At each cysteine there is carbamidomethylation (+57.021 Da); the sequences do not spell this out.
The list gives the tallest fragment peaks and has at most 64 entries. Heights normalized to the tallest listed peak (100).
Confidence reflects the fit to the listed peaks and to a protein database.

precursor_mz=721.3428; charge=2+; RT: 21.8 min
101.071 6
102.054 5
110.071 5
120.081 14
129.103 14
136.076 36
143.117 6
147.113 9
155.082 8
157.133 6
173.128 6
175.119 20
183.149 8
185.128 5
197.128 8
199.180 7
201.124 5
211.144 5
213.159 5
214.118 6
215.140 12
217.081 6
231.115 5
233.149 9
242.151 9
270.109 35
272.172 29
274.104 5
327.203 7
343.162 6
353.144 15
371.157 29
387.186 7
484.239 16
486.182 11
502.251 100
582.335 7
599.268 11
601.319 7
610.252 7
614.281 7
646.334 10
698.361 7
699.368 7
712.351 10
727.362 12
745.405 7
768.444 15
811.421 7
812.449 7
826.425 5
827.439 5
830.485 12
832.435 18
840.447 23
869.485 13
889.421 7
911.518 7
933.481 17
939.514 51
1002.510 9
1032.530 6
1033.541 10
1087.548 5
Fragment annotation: 175.12 is y1 +R, 272.17 is y2 +P, 646.33 is y5 +M(ox)QV, 745.41 is y6 +V, 832.44 is y7 +S, 933.48 is y8 +T, 610.25 is b5, 582.34 is y5-CH4SO, 869.49 is y8-CH4SO, 231.12 is a2, 101.07 is imm. Q, 120.08 is imm. F, 136.08 is imm. Y
Best match: (pyro)-QFSYTSVM(ox)QVPR
Est. probability: 0.99
Not ruled out: none
Modified residues: cyclisation to pyroglutamate on the N-terminus and oxidation on M8
Chemical formula: C64H96N16O20S
Monoisotopic mass: 1440.6708 Da
Intensity explained: 24%
Bond coverage: 6 of 11
Taxon: Vibrio cholerae
Precursor neutral mass: 1440.671 Da
Residues the ladder does not order: Q1-Y4, M8-V10

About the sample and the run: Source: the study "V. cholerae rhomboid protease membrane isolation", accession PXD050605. Derived from Vibrio cholerae O1 biovar El Tor str. N16961. Conditions of this sample: strain: N16961; material: membrane fraction; fraction: gel band 10. Digestion protease: trypsin. Spectra were acquired on Orbitrap Fusion Lumos.